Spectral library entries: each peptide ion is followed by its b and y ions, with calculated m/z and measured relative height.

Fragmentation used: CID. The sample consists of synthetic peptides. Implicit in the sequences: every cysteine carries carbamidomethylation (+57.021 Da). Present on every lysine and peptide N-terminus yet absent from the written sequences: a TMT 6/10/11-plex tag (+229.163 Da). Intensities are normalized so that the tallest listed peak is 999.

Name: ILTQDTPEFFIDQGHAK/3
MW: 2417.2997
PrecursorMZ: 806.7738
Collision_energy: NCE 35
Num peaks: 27
376.276 36 y(1)
442.743 143 y(6)^2+
447.313 36 y(2)
685.445 214 b(4)
769.452 285 y(5)
800.472 143 b(5)
809.925 214 y(12)^2+
867.438 143 y(13)^2+
884.479 820 y(6)
901.519 999 b(6)
931.468 36 y(14)^2+
981.992 214 y(15)^2+
986.504 250 b(15)^2+
997.563 392 y(7)
998.572 250 b(7)
1022.023 285 b(16)^2+
1038.534 321 y(16)^2+
1127.615 500 b(8)
1144.631 214 y(8)
1274.683 285 b(9)
1291.700 71 y(9)
1421.751 214 b(10)
1517.795 71 y(11)
1534.835 107 b(11)
1649.862 250 b(12)
1777.921 71 b(13)
1834.943 107 b(14)

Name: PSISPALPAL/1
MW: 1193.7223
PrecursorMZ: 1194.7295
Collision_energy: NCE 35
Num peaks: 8
414.255 40 b(2)
527.339 100 b(3)
581.366 10 y(6)
614.371 220 b(4)
782.461 300 b(6)
895.545 999 b(7)
992.598 20 b(8)
1063.635 130 b(9)

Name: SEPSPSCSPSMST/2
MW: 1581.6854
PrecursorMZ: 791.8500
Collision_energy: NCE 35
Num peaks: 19
317.202 46 b(1)
338.138 23 y(3)
446.245 418 b(2)
522.223 488 y(5)
543.298 12 b(3)
609.255 476 y(6)
630.330 999 b(4)
727.382 93 b(5)
769.286 105 y(7)
814.414 197 b(6)
856.318 23 y(8)
953.370 697 y(9)
974.445 825 b(7)
1040.402 12 y(10)
1061.477 895 b(8)
1137.455 221 y(11)
1245.562 105 b(10)
1266.498 35 y(12)
1376.602 209 b(11)

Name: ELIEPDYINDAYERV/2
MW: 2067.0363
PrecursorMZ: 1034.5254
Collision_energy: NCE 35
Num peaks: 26
359.213 230 b(1)
472.297 440 b(2)
566.293 30 y(4)
585.381 490 b(3)
637.330 629 y(5)
714.424 989 b(4)
752.357 50 y(6)
811.476 20 b(5)
855.423 20 y(14)^2+
866.400 90 y(7)
926.503 819 b(6)
975.986 130 b(14)^2+
979.484 70 y(8)
1089.567 130 b(7)
1142.548 989 y(9)
1202.651 110 b(8)
1257.575 40 y(10)
1316.694 50 b(9)
1354.627 999 y(11)
1431.720 440 b(10)
1483.670 270 y(12)
1502.758 50 b(11)
1596.754 180 y(13)
1665.821 20 b(12)
1709.838 120 y(14)
1794.864 50 b(13)

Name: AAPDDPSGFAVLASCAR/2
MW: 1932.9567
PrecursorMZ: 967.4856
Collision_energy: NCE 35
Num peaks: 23
301.207 60 b(1)
372.244 110 b(2)
493.219 10 y(4)
564.256 20 y(5)
584.324 190 b(4)
677.340 30 y(6)
699.351 769 b(5)
776.408 20 y(7)
817.386 20 y(16)^2+
847.445 30 y(8)
940.457 20 b(8)
1051.535 20 y(10)
1087.526 10 b(9)
1138.567 10 y(11)
1158.563 20 b(10)
1235.620 999 y(12)
1257.631 30 b(11)
1350.647 170 y(13)
1370.715 20 b(12)
1441.752 10 b(13)
1562.727 160 y(15)
1633.764 40 y(16)
1759.852 20 b(16)

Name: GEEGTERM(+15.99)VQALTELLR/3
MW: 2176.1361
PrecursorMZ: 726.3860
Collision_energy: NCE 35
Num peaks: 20
401.287 333 y(3)
494.749 888 b(7)^2+
530.330 222 y(4)
568.266 888 b(8)^2+
617.800 555 b(9)^2+
631.377 555 y(5)
673.385 222 y(11)^2+
681.830 999 b(10)^2+
703.346 111 b(5)
744.461 666 y(6)
773.890 222 b(12)^2+
815.499 888 y(7)
816.941 111 y(14)^2+
824.414 111 b(13)^2+
888.935 444 b(14)^2+
943.557 666 y(8)
945.983 444 y(16)^2+
988.490 222 b(7)
1002.019 222 b(16)^2+
1042.625 222 y(9)

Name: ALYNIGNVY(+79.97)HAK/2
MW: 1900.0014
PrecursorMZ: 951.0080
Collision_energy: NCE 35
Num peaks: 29
301.207 150 b(1)
376.276 539 y(1)
414.291 360 b(2)
447.313 290 y(2)
520.760 40 y(6)^2+
549.271 100 y(7)^2+
577.355 410 b(3)
584.372 190 y(3)
605.813 50 y(8)^2+
691.398 709 b(4)
727.855 40 b(10)^2+
744.366 30 y(10)^2+
763.374 50 b(11)^2+
800.908 240 y(11)^2+
804.482 819 b(5)
827.401 390 y(4)
861.503 280 b(6)
926.470 300 y(5)
975.546 220 b(7)
1040.513 210 y(6)
1074.615 380 b(8)
1097.534 999 y(7)
1210.618 340 y(8)
1317.644 140 b(9)
1324.661 410 y(9)
1454.703 140 b(10)
1487.724 270 y(10)
1525.740 260 b(11)
1600.809 120 y(11)